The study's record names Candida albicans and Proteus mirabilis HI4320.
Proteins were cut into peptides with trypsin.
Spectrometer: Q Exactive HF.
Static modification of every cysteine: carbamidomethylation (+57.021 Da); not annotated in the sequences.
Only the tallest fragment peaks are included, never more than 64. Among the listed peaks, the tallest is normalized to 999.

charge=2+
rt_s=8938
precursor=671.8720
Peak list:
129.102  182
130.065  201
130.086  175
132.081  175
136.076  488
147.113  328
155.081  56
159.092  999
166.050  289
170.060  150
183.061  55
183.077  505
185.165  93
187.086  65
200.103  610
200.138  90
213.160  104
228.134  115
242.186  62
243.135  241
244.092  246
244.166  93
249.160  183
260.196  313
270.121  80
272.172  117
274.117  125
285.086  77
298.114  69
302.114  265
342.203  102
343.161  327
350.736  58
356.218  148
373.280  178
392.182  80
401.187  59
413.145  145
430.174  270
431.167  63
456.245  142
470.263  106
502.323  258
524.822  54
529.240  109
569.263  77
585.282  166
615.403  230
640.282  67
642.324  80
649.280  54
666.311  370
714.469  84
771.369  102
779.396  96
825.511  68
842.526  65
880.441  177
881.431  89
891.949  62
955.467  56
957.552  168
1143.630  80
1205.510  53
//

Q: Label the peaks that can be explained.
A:
  147.113 y1
  260.196 y2
  373.280 y3
  502.323 y4
  615.403 y5
  714.469 y6
  842.526 y7
  957.552 y8
  1143.630 y9
  200.103 b2
  129.102 y1-H2O
  130.086 y1-NH3
  242.186 y2-H2O
  825.511 y7-NH3
  183.077 b2-NH3
  342.203 int VIE
  343.161 int DQV
  356.218 int IEI
  456.245 int DQVI
  529.240 int WDQV
  159.092 immonium W

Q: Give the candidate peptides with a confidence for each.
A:
#1 AQWDQVIEILK - high
Likely co-fragmented peptide: LYDWVLDNITIPCHPR, 3+, precursor 671.34. Ions: y2 272.172, b3 392.182, y5 666.311, y6 779.396, y7 880.441